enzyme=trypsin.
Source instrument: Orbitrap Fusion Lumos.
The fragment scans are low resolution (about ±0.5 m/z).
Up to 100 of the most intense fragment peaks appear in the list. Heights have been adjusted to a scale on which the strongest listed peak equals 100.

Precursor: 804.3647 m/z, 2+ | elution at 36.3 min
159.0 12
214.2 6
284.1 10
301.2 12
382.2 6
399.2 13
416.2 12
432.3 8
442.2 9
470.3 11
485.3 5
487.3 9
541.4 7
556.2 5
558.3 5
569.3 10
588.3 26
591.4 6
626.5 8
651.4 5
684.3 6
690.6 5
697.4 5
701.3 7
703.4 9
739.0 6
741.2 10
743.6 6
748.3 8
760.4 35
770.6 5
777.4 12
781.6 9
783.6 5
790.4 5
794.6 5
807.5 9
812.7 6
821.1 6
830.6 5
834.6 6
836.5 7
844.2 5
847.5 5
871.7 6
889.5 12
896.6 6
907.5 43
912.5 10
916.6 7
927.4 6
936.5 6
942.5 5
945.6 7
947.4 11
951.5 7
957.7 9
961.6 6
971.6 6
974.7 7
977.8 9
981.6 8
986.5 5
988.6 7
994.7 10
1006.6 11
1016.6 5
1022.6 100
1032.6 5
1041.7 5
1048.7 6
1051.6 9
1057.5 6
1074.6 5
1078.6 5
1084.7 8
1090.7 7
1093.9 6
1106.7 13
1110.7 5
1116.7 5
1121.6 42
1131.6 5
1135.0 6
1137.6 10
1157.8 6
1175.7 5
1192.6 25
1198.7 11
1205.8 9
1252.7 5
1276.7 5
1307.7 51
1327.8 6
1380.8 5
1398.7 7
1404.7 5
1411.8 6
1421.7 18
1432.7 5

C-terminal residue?
The residue is arginine (R).

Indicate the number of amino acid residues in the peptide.
14 residues in total.

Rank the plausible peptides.
WNDAVDFGDGVWAR (prob. 0.99)

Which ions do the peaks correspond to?
m/z 1022.6: y9+
m/z 1307.7: y12+
m/z 907.5: y8+
m/z 1121.6: y10+
m/z 760.4: y7+
m/z 588.3: y5+
m/z 1192.6: y11+
m/z 1421.7: y13+
m/z 399.2: b3-NH3+
m/z 416.2: b3+
m/z 301.2: b2+
m/z 889.5: y8-H2O+
m/z 470.3: b4-NH3+
m/z 284.1: b2-NH3+
m/z 569.3: b5-NH3+
m/z 703.4: y6+
m/z 487.3: b4+
m/z 432.3: y3+
m/z 701.3: b6+
m/z 684.3: b6-NH3+
m/z 1404.7: y13-NH3+
m/z 558.3: a5+

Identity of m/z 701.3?
m/z 701.3: b6+, the first 6 residues (WNDAVD), charge 1+.